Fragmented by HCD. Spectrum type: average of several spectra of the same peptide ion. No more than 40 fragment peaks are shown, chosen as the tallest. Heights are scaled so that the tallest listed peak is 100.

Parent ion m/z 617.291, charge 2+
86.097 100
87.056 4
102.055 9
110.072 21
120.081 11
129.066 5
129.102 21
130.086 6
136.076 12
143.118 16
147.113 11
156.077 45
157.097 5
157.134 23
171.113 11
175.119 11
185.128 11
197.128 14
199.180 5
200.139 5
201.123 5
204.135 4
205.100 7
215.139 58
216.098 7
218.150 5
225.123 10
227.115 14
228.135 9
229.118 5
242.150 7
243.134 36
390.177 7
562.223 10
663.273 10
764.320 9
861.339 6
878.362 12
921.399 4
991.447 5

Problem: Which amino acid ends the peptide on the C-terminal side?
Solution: Histidine, i.e. H.

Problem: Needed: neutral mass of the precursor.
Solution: In daltons, 1232.567, from (m/z − 1.00728) × 2.

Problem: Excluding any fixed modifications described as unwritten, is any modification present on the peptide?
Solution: No, there is none to report.

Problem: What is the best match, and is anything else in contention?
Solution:
1. ELINTTGDYAH, secure

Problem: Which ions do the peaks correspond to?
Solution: y1 +H (156.08), y2 +A (227.12), y3 +Y (390.18), y5 +GD (562.22), y6 +T (663.27), y7 +T (764.32), y8 +N (878.36), y9 +I (991.45), b2 +EL (243.13), y8-NH3 (861.34), b2-H2O (225.12), a1 (102.06), a2 (215.14), internal-IN-CO (200.14), internal-NT (216.10), internal-IN (228.14), immonium L/I (86.10), immonium N (87.06), immonium H (110.07), immonium Y (136.08)

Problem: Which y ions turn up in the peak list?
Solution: y1, y2, y3, y5, y6, y7, y8 and y9.

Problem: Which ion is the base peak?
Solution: Peak m/z 86.097 -> immonium L/I: the immonium ion of leucine or isoleucine.